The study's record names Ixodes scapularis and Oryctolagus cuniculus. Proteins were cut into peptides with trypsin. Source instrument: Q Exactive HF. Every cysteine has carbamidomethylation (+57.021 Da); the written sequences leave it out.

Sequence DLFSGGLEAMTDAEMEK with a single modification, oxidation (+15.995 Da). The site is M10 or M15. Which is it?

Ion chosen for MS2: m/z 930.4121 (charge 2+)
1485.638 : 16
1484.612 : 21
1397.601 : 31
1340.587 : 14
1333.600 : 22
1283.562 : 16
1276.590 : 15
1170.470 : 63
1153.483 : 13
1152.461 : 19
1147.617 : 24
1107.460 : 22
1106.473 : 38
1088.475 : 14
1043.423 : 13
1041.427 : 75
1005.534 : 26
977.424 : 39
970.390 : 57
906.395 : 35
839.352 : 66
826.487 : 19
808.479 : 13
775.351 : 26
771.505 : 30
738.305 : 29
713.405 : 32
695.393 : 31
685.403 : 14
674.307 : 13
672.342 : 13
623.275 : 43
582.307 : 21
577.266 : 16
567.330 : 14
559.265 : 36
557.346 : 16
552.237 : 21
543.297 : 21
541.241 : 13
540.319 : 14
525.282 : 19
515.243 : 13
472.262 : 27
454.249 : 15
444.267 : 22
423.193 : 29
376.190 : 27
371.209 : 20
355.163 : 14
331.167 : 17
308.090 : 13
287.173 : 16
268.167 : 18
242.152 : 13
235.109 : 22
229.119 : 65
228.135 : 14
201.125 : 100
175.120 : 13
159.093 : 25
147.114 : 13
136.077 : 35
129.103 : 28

Modification at M15 explains y3 at 423.193, y5 at 623.275 and y7 at 839.352; modification at M10 does not. The location is M15: DLFSGGLEAMTDAEM[Oxidation]EK.

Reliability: 0.99
Fragment assignments:
- y1-H2O, 129.103
- y1, 147.114
- a2, 201.125
- GGL internal, 228.135
- b2, 229.119
- FS internal, 235.109
- b3, 376.190
- y3, 423.193
- y4, 552.237
- b6, 577.266
- y5, 623.275
- b7-H2O, 672.342
- y6-CH4SO, 674.307
- y6, 738.305
- y7-CH4SO, 775.351
- y7, 839.352
- y8-CH4SO, 906.395
- y8, 970.390
- y9-CH4SO, 977.424
- y9, 1041.427
- y10-CH4SO, 1106.473
- y10-H2O, 1152.461
- y10, 1170.470
- y11, 1283.562
- y13-CH4SO, 1333.600
- y12, 1340.587
- y13, 1397.601